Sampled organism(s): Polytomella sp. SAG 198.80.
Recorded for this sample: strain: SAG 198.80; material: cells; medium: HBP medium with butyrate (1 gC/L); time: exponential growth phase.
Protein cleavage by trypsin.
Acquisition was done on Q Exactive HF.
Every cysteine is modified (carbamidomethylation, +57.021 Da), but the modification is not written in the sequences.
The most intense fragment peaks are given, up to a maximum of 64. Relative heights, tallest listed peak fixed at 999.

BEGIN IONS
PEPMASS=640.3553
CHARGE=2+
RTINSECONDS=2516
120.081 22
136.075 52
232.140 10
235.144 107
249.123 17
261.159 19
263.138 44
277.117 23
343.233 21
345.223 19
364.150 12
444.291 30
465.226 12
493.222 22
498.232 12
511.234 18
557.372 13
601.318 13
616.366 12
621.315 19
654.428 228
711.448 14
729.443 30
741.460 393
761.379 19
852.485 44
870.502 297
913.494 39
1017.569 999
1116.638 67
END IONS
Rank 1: YVFESPLVIGR
Estimated probability: 99%
Modified residues: none
Elemental formula: C61H94N14O16
Monoisotopic mass: 1278.6972 Da
Backbone bonds with an ion: 9 of 10
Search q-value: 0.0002
Protein: Proteasome subunit alpha type (PPAR00522_LOCUS9198, A0A7S0V2Z9)
Neutral mass: 1278.696 Da
Fragment annotation:
232.14,y2
345.22,y3
444.29,y4
557.37,y5
654.43,y6
741.46,y7
870.50,y8
1017.57,y9
1116.64,y10
263.14,b2
852.49,y8-H2O
235.14,a2
249.12,internal FE-CO
277.12,internal FE
364.15,internal FES
120.08,immonium F
136.08,immonium Y